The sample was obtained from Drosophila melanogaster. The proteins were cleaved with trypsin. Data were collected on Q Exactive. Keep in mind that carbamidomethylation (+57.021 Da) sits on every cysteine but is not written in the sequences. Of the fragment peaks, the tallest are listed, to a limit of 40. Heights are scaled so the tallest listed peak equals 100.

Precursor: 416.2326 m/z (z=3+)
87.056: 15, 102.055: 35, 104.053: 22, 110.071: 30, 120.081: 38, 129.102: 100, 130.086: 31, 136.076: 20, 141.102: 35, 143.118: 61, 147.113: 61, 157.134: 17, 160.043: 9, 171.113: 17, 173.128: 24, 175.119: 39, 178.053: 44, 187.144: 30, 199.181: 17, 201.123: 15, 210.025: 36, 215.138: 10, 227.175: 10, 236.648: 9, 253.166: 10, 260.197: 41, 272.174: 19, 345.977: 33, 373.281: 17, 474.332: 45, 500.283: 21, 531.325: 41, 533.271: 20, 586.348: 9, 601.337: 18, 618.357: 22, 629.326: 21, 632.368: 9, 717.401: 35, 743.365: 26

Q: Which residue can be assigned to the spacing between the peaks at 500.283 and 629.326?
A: For a gap of 129.043, the match is glutamate (E), with residue mass 129.043.

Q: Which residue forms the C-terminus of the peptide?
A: K (lysine).

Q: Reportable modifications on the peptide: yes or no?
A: No, none.

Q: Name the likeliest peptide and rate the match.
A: LRETENMLIK
Confidence: confident

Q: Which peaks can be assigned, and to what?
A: 147.113 y(1) +K; 260.197 y(2) +I; 373.281 y(3) +L; 187.144 y(3)++; 500.283 b(4); 629.326 b(5) +E; 743.365 b(6) +N; 129.102 y(1)-H2O; 130.086 y(1)-NH3; 601.337 y(5)-NH3; 253.166 b(2)-NH3; 87.056 N immonium; 102.055 E immonium; 104.053 M immonium